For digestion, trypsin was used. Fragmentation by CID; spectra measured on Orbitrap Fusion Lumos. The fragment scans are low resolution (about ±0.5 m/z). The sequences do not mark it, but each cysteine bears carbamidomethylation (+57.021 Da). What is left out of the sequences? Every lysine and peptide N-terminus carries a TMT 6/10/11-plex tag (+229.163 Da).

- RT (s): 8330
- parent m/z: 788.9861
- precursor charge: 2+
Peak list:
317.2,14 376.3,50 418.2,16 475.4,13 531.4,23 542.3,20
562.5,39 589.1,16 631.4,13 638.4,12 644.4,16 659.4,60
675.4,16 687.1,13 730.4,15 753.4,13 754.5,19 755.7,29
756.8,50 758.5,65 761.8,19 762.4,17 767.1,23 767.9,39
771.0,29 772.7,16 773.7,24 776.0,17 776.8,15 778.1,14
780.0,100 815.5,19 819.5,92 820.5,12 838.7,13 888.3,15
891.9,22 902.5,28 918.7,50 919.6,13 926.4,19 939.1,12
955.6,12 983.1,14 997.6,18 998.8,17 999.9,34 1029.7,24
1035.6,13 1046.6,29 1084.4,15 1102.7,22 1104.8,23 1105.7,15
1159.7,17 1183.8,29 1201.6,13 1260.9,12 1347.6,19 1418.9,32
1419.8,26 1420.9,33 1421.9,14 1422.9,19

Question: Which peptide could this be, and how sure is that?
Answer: STLQVGSLSVK
Confidence in the match: 99%
Close rivals: -

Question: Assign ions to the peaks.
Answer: b1 = 317.2 | y1 = 376.3 | b2 = 418.2 | y2 = 475.4 | b3 = 531.4 | y3 = 562.5 | a4 or y10^2 = 631.4 | b4 = 659.4 | y4 = 675.4 | b5 = 758.5 | y5 = 762.4 | p-H2O^2 = 780.0 | b6 = 815.5 | y6 = 819.5 | y6 13C = 820.5 | b7 = 902.5 | y7 = 918.7 | y7 13C = 919.6 | b8-H2O = 997.6 | y8-NH3 = 1029.7 | y8 = 1046.6 | b9 = 1102.7 | y9 = 1159.7 | b10-H2O = 1183.8 | y10 = 1260.9